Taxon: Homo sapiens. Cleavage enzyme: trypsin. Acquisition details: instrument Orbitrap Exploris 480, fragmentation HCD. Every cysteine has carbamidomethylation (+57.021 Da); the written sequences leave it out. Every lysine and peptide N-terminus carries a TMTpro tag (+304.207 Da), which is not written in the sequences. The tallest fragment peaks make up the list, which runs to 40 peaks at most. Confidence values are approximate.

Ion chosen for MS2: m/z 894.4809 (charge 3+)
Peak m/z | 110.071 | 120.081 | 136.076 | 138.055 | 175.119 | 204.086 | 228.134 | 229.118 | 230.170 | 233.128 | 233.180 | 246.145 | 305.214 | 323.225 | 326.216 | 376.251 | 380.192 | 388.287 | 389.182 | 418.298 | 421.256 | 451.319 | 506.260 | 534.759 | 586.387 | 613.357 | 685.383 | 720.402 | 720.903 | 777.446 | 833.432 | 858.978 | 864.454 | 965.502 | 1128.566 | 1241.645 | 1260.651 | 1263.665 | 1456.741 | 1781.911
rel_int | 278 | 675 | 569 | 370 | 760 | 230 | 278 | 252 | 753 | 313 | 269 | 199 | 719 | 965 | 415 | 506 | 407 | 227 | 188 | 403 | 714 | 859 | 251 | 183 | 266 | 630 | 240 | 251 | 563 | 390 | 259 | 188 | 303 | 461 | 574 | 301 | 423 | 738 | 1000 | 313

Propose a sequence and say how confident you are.
M[Dioxidation]KPLDGSALYTGSALDFVR
Estimated probability: 0.90

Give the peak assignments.
F immonium at 120.081, Y immonium at 136.076, y1 at 175.119, int. LD at 229.118, whole tag at 305.214, y3 at 421.256, b5++ at 613.357, b7++ at 685.383, y6 at 720.402, b8++ at 720.903, b9++ at 777.446, b10++ at 858.978, y8 at 864.454, y9 at 965.502, y10 at 1128.566, y11 at 1241.645, y14 at 1456.741, y17 at 1781.911

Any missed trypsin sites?
No, none.

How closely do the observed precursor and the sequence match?
By calculation the m/z is 894.4870, which means an error of -6.8 ppm.

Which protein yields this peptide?
Collagen alpha-3(VI) chain (COL6A3, P12111), residues 515 to 533.

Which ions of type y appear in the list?
y1, y3, y6, y8, y9, y10, y11, y14 and y17.